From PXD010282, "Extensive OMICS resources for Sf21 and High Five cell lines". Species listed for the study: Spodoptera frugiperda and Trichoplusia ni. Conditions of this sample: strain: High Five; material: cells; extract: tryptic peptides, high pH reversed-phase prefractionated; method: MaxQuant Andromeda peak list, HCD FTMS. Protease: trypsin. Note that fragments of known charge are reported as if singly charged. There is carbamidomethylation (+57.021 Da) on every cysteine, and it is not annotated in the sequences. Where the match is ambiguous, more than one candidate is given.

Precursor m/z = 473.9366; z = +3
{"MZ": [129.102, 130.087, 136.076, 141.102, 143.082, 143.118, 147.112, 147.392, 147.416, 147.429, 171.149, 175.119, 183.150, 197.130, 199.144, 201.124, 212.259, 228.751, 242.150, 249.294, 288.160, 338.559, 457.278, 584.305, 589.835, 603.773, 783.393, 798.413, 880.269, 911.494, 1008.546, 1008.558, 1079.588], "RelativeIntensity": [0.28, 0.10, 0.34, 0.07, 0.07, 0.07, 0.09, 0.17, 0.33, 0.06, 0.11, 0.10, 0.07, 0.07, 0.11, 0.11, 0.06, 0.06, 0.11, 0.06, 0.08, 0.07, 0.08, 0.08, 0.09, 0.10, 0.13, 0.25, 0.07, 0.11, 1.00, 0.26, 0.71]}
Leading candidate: AAVVAPIAHDEAKK
Certainty: 99%
Formula: C63H106N18O19; Calculated monoisotopic mass: 1418.7882 Da; Mass error: -0.1 ppm; Matched intensity: 57%; Bond coverage: 7 of 13; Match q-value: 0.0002; Protein: Regulator of chromosome condensation-like (LOC113502558, A0A7E5WGY3); Location: 538-551; Measured neutral mass: 1418.788 Da; Order taken from the database: A8-K13
Assigned peaks: y1 (147.11), y7 (798.41), y8 (911.49), y9 (1008.55), y10 (1079.59), y11²⁺ (589.84), b2 (143.08), b3 (242.15), y1-H2O (129.10), y1-NH3 (130.09), y4-H2O (457.28), int VV-CO (171.15), int VV (199.14)